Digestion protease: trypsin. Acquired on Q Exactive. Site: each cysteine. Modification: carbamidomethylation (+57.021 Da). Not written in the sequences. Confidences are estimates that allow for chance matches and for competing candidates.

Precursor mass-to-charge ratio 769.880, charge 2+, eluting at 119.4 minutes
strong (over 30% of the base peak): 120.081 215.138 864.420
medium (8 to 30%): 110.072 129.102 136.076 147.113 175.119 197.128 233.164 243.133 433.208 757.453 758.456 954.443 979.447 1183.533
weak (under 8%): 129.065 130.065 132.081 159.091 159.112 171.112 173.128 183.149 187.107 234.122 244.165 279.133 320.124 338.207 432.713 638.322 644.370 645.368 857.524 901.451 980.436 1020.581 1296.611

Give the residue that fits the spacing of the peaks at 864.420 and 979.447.
gap=115.027; residue=aspartate (D); residue mass=115.027

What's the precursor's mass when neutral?
Taking the proton mass 1.00728 off the m/z and then multiplying by 2 gives 1537.745 Da.

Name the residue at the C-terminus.
R (arginine).

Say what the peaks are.
175.12 [y(1) +R]; 638.32 [y(5)]; 864.42 [y(7) +PE]; 432.71 [y(7)(2+)]; 979.45 [y(8) +D]; 1183.53 [y(10) +GF]; 1296.61 [y(11) +L]; 243.13 [b(2) +EI]; 338.21 [b(3)-18]; 215.14 [a(2)]; 171.11 [LG internal]; 320.12 [GFD internal]; 433.21 [LGFD internal]; 120.08 [immonium F]

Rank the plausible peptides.
EILGFDPETTFNR
Conf.: high

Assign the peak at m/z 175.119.
The peak at m/z 175.119 is the ion y(1), which here means the last residue (R), charge 1+.

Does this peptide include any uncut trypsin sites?
No.